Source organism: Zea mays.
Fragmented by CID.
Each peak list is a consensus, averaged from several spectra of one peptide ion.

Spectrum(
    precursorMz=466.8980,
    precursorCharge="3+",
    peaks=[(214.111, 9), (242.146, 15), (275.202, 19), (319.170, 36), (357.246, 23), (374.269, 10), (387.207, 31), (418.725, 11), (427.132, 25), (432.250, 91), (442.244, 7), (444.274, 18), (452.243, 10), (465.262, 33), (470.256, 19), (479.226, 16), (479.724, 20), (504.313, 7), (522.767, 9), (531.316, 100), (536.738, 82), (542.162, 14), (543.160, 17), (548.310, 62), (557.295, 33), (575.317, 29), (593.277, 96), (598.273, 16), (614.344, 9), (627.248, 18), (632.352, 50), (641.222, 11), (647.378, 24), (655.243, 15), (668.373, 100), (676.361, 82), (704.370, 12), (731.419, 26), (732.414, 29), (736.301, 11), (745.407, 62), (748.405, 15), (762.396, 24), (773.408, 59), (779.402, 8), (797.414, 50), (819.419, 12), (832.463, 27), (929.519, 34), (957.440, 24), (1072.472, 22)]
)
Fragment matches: 319.170 -> y_3 +GSR, 432.250 -> y_4 +L, 531.316 -> y_5 +V, 668.373 -> y_6 +H, 797.414 -> y_7 +E, 957.440 -> y_8 +C(cam), 479.226 -> y_8 2+, 1072.472 -> y_9 +D, 536.738 -> y_9 2+, 593.277 -> y_10 2+ +L, 214.111 -> b_2 +NV, 779.402 -> y_7-H2O, 427.132 -> internal C(cam)EH, 542.162 -> internal DC(cam)EH
Top hit: NVLDC(cam)EHVLGSR
Confidence: 0.99
Modifications: carbamidomethylation on C5 | Theoretical neutral mass: 1397.6721 Da | Matched intensity: 42% | Stretches of unproven order: N1-V2, G10-R12